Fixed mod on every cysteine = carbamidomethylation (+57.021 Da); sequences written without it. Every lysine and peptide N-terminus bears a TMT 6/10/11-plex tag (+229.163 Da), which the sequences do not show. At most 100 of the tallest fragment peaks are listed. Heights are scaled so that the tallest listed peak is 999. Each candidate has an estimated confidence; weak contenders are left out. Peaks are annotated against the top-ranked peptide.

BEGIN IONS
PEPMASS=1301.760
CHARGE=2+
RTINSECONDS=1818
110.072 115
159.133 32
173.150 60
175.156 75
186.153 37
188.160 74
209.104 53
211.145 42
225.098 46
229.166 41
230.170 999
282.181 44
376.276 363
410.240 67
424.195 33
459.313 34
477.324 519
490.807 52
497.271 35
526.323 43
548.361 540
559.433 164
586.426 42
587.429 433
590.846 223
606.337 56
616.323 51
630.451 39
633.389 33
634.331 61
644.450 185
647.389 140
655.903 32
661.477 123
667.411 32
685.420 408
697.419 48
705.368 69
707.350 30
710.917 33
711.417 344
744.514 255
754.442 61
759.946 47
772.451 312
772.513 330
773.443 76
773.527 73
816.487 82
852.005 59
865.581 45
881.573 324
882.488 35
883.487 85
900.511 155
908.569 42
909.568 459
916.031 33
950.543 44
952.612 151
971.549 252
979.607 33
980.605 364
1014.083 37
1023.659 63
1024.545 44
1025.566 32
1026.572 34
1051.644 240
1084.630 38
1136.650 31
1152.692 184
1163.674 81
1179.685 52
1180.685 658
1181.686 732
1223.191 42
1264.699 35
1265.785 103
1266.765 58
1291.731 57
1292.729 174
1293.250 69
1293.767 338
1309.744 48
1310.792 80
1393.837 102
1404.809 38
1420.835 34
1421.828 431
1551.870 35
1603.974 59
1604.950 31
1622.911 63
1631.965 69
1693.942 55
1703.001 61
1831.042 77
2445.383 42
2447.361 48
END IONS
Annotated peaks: y1 +K = 376.276, y2 +T = 477.324, y3 +A = 548.361, y4 +H = 685.420, y5 +S = 772.451, y6 +Q = 900.511, y7 +A = 971.549, y8 +L = 1084.630, y9 +P = 1181.686, y10 +Q = 1309.744, y12 +EI = 1551.870, y13 +A = 1622.911, y14 +A = 1693.942, b1 +K = 587.429, b2 +G = 644.450, b3 +Q = 772.513, b4 +H = 909.568, b5 +A = 980.605, b6 +A = 1051.644, b7 +E = 1180.685, b8 +I = 1293.767, b9 +Q = 1421.828, b9^2+ = 711.417, b10^2+ +P = 759.946, b11 +L = 1631.965, b11^2+ = 816.487, b12 +A = 1703.001, b12^2+ = 852.005, b13^2+ +Q = 916.031, y2-H2O = 459.313, y4-H2O = 667.411, y5-H2O = 754.442, y6-NH3 = 883.487, y10-H2O = 1291.731, b9-NH3 = 1404.809, b14-H2O^2+ = 950.543, a1 = 559.433, a3 = 744.514, a4 = 881.573, a5 = 952.612, a7 = 1152.692, a9 = 1393.837, a11 = 1603.974, precursor-NH3^2+ = 1293.250, internal HA = 209.104, internal PL = 211.145, internal SH = 225.098, internal PLA = 282.181, internal QPLA = 410.240, internal AQSH = 424.195, internal PLAQS = 497.271, internal PLAQSH = 634.331, imm. H = 110.072, intact tag = 230.170
Candidates:
1) KGQHAAEIQPLAQSHATK: 0.99
PTMs: only the fixed ones
Chemical formula: C106[13C]12H195N30[15N]3O32
Calculated mass: 2601.4960 Da
Intensity explained: 80%
Species: Mus musculus
Order taken from the database: none

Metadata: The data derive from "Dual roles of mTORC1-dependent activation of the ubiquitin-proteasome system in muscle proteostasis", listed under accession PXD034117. The sample was obtained from Mus musculus. Sample conditions: material: skeletal muscle. The proteins had been digested by trypsin. The measurements were made on Q Exactive HF.